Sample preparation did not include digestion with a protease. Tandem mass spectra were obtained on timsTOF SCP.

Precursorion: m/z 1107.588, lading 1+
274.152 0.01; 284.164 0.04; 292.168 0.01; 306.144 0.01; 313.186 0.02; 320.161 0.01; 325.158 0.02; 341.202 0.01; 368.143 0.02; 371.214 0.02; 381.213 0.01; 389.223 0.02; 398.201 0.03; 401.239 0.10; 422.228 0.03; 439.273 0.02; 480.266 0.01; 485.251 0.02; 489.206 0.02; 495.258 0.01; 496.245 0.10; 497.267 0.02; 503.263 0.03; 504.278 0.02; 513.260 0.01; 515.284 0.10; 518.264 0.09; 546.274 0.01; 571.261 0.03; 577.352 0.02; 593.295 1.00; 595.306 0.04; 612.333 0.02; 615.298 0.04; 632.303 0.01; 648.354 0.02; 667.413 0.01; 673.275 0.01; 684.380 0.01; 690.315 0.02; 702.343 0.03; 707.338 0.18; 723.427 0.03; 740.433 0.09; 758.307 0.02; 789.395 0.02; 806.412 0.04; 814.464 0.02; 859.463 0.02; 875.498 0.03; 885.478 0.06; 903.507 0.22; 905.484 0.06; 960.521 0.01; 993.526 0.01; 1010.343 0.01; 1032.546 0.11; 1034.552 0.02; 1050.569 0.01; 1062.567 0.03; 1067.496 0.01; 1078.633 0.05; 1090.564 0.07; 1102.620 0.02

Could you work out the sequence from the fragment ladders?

For the precursor at m/z 1107.588 in charge state 1+, the neutral mass is 1106.581 Da.

y ladder from the C-terminus, baseline water + proton = 19.018:
y 368.143: +349.125 = a gap that may be W + Y (this step gives no order)
y 496.245: +128.102 = K
y 593.295: +97.050 = P
y 707.338: +114.043 = N
y 806.412: +99.074 = V
y 905.484: +99.072 = V
From the last y ion to the intact peptide (MH+): 202.10 = a gap consistent with T + T

b series, N-terminal residue first, counted from a proton (1.007):
b 401.239: +400.232 = a gap that this step does not resolve
b 515.284: +114.045 = N
b 612.333: +97.049 = P
b 740.433: +128.100 = K
b 903.507: +163.074 = Y
b 1032.546: +129.039 = E
Remainder from the last b ion to MH+ minus water: 57.03 = G

Reading, N- to C-terminus: {202.10}VVNPKYEG (unresolved stretches are given as masses).

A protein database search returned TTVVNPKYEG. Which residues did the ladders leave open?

TT accounts for the 202.10 gap (calc. 202.095).
Peptide mass: 1106.561 Da (calculated).

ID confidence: 0.99
Labelled peaks: 292.168 KY internal, 313.186 VVN internal, 368.143 y3, 389.223 PKY internal, 401.239 b4, 439.273 VNPK internal, 496.245 y4, 497.267 b5-H2O, 503.263 NPKY internal, 515.284 b5, 518.264 PKYE internal, 593.295 y5, 595.306 b6-NH3, 612.333 b6, 690.315 y6-NH3, 707.338 y6, 723.427 b7-NH3, 740.433 b7, 789.395 y7-NH3, 806.412 y7, 875.498 a8, 885.478 b8-H2O, 903.507 b8, 905.484 y8, 1032.546 b9, 1090.564 precursor-NH3